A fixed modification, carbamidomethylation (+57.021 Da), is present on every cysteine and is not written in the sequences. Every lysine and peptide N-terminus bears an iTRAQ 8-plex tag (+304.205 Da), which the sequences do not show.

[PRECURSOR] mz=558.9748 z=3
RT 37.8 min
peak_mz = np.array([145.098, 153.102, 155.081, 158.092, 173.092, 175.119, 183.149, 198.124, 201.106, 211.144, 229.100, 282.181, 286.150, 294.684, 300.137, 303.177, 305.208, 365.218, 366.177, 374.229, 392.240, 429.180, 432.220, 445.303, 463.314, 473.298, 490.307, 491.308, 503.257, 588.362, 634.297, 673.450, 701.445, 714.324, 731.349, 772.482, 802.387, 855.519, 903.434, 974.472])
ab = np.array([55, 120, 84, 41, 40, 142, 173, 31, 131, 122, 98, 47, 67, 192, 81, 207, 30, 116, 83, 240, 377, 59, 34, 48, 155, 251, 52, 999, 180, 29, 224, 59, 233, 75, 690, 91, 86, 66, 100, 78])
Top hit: SVPLATAPMAEQR
Probability correct: 99%
Formula: C65[13C]7H123N20[15N]O22S
Theoretical neutral mass: 1673.9077 Da
Precursor mass error: -3.1 ppm
Explained intensity: 86%
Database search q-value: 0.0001
Precursor neutral mass: 1673.903 Da
Residues the ladder does not order: none
Assignments: 145.098 int. AT-CO, 155.081 int. AT-H2O, 158.092 y1-NH3, 173.092 int. AT, 175.119 y1, 183.149 int. PL-CO, 201.106 int. PM-CO, 211.144 int. PL, 229.100 int. PM, 282.181 int. PLA, 286.150 y2-NH3, 300.137 int. APM, 303.177 y2, 366.177 y6 2+, 392.240 b1, 429.180 int. PMAE, 432.220 y3, 463.314 a2, 473.298 b2-H2O, 491.308 b2, 503.257 y4, 588.362 b3, 634.297 y5, 673.450 a4, 701.445 b4, 714.324 y6-NH3, 731.349 y6, 772.482 b5, 802.387 y7, 855.519 b6-H2O, 903.434 y8, 974.472 y9

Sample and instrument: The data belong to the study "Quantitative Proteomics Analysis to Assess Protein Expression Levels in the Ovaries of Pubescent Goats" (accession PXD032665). Source organism: Capra hircus. Recorded for this sample: strain: Anhui white goat; material: ovary; itraq mix: prepubertal and pubertal ovaries. The sample was digested using trypsin. Recorded on Q Exactive HF.